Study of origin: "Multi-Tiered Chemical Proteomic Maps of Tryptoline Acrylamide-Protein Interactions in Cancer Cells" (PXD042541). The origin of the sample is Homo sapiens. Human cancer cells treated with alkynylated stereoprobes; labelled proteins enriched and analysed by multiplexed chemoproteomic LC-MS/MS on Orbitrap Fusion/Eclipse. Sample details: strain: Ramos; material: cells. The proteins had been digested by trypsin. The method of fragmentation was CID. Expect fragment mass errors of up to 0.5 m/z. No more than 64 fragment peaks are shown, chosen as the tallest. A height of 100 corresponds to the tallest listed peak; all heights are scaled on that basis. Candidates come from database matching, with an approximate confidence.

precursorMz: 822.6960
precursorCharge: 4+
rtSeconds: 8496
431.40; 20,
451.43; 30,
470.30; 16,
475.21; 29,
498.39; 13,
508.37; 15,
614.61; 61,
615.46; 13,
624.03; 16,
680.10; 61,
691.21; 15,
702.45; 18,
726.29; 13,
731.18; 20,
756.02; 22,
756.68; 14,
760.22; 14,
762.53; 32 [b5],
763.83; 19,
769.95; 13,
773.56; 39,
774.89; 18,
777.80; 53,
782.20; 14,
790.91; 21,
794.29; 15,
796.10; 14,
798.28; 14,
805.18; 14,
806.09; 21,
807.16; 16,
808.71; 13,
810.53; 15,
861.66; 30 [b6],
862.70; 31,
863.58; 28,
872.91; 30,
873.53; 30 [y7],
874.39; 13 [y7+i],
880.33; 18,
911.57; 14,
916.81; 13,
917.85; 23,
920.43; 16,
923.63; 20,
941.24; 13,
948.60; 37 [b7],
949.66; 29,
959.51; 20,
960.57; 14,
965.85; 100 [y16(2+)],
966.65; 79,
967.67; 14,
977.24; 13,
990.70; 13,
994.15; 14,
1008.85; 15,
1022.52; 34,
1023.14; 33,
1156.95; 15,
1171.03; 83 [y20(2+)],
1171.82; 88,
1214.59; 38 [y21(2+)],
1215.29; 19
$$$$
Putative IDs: {"(tmtpro)-LVSSAVSPSIIPQEDPSQQFLQQSLER": "90%"}
Modifications: a TMTpro tag on the N-terminus
Calculated monoisotopic mass: 3286.7370 Da
Error: +5.4 ppm
Share of listed intensity explained: 22%
Bonds covered: 5 of 26
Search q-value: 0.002